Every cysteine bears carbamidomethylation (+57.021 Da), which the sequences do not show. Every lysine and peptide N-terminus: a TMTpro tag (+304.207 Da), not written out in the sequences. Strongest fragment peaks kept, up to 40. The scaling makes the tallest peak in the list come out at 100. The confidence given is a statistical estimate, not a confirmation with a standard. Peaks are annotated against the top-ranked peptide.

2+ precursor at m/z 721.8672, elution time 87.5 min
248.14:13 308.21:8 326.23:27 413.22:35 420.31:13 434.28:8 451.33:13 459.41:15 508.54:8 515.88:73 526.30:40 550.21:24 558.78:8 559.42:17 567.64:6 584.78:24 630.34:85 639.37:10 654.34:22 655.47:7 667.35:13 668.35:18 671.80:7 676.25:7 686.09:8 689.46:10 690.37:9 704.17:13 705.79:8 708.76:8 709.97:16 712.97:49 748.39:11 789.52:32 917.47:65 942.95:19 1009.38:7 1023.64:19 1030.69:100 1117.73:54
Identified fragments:
m/z 326.23: y2 +CF
m/z 413.22: y3 +S
m/z 526.30: y4 +L
m/z 654.34: y5 +Q
m/z 434.28: b1 +E
m/z 676.25: b3 +NQ
m/z 789.52: b4 +L
m/z 917.47: b5 +Q
m/z 1030.69: b6 +L
m/z 1117.73: b7 +S
m/z 308.21: y2-H2O
m/z 712.97: prec-H2O++
m/z 655.47: y5 isotope
Peptide: ENQLQLSCF (confident)
Modified residues: only the fixed ones
Mass error: +0.2 ppm
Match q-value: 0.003
Protein: Ubiquitin carboxyl-terminal hydrolase 14 (USP14, P54578)
Species: Homo sapiens
Measured neutral mass: 1441.720 Da
Peptide ends: one end was not made by the enzyme

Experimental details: Sample species: Homo sapiens. The study maps ERK-dependent protein and phosphosite changes in KRAS mutant pancreatic cancer cell lines treated with the selective ERK1/2 inhibitor SCH772984 or DMSO for 1 and 24 h. Each cell line forms one TMTpro 16-plex set (quadruplicates per condition and time), fractionated by high-pH reversed phase and analysed for global proteome and Fe-NTA/TiO2-enriched phosphoproteome. Experimental condition: material: cultured cells; health: pancreatic ductal adenocarcinoma (KRAS mutant); extract: total peptides (global proteome); multiplexed conditions: SCH772984 1 uM vs vehicle (DMSO), 1 h and 24 h; fraction: 16. Enzymatic digestion was performed using trypsin. Mass spectrometer Orbitrap Fusion Lumos, fragmentation CID. Fragment tolerance: 0.5 m/z.